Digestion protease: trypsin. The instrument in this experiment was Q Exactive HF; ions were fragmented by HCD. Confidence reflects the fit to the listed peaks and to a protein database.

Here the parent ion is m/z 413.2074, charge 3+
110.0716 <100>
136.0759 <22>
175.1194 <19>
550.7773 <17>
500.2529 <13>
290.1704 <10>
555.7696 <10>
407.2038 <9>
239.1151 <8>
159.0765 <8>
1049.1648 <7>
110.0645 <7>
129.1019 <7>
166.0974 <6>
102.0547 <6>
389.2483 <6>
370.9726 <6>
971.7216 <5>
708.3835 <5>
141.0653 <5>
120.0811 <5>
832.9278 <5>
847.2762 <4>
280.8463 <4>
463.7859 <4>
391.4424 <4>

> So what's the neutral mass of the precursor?
Mass (neutral) 1236.600 Da, computed as (m/z − 1.00728) × 3.

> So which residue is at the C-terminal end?
R, arginine.

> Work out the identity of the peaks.
imm. E 102.0547
imm. H 110.0716
imm. F 120.0811
imm. Y 136.0759
internal TG-H2O 141.0653
internal TG 159.0765
y1 175.1194
b2 239.1151
y4++ 290.1704
prec-H2O+++ 407.2038
y8++ 500.2529
y9++ 550.7773
y5 708.3835

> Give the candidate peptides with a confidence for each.
HTGAYETFRR (99%)